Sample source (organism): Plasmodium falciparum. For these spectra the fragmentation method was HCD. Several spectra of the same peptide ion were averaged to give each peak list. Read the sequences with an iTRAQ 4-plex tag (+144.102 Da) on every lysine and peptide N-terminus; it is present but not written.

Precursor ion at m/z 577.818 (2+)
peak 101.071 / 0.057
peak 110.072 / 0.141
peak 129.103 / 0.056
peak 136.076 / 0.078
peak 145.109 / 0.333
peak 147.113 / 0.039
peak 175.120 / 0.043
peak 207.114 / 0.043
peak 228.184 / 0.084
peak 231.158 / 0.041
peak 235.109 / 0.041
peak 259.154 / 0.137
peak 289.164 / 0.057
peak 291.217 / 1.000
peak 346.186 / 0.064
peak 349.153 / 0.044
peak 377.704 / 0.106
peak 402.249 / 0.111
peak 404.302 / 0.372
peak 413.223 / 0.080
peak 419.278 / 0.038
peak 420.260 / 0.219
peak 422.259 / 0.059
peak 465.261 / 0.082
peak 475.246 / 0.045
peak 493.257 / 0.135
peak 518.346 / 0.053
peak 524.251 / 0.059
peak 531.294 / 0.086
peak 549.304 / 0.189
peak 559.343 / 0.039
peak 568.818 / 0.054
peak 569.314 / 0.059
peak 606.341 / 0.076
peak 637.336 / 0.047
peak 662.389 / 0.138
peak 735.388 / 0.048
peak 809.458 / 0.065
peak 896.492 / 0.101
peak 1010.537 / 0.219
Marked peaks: 291.217 = y1 +K | 420.260 = y2 +E | 549.304 = y3 +E | 662.389 = y4 +I | 809.458 = y5 +F | 896.492 = y6 +S | 259.154 = b1 +N | 346.186 = b2 +S | 493.257 = b3 +F | 606.341 = b4 +I | 735.388 = b5 +E | 402.249 = y2-H2O | 531.294 = y3-H2O | 475.246 = b3-H2O | 231.158 = a1 | 465.261 = a3 | 568.818 = prec-H2O 2+ | 569.314 = prec-NH3 2+ | 207.114 = int. SF-CO | 235.109 = int. SF | 145.109 = cleaved tag
Putative IDs:
#1 NSFIEEK (99%)
PTMs: only the fixed ones
Chemical formula: C46[13C]6H83N11[15N]2O16
Theoretical neutral mass: 1153.6223 Da
Order not shown by the fragments: none